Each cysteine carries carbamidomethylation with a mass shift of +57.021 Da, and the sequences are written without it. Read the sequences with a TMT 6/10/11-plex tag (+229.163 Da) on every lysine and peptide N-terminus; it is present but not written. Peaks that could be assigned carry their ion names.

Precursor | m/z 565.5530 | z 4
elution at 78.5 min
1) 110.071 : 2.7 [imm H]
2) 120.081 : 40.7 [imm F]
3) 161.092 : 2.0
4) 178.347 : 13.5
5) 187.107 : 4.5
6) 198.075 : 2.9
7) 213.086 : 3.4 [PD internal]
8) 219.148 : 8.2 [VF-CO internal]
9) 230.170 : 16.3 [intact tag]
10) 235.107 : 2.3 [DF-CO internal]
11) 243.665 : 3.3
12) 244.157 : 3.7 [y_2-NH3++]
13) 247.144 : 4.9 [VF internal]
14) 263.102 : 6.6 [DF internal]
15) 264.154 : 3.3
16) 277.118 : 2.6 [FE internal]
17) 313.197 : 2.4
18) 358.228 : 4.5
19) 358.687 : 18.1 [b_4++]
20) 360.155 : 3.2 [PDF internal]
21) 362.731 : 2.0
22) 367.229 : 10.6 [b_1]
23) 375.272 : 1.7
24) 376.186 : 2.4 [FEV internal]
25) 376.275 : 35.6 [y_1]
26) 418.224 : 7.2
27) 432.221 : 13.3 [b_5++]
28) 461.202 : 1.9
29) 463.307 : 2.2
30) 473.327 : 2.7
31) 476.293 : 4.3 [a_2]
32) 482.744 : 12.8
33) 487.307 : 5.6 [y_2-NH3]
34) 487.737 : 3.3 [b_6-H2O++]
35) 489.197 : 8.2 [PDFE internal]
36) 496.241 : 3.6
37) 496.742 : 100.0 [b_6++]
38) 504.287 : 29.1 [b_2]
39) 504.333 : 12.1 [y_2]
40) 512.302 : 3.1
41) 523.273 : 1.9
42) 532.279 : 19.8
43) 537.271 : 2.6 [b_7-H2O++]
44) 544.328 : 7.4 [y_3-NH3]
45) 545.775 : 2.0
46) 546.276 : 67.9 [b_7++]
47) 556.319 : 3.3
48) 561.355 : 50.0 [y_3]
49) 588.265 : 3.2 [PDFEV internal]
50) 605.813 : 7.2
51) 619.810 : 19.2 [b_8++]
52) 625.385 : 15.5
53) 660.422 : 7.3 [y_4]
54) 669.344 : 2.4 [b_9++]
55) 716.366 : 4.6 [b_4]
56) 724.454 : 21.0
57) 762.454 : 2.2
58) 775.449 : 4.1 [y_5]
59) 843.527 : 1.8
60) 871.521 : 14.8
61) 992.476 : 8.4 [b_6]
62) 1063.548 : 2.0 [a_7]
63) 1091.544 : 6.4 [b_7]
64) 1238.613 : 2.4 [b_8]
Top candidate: HHPDFEVFVFDVGQK, very strong
PTMs: only the fixed ones
Formula: C101[13C]8H157N23[15N]2O27
Theoretical neutral mass: 2258.1890 Da
Bonds covered: 13 of 14
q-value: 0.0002
Protein match: Di-N-acetylchitobiase (CTBS, Q01459)
Location: 54-68
Order not shown by the fragments: P3-D4

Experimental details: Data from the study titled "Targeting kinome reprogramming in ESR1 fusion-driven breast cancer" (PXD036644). The study covers Homo sapiens and Mus musculus. The sample: material: patient-derived xenograft tumor; clinical group: ER-positive breast cancer; fraction: 05. Protease for the digest: trypsin. Instrument: LTQ Orbitrap, HCD.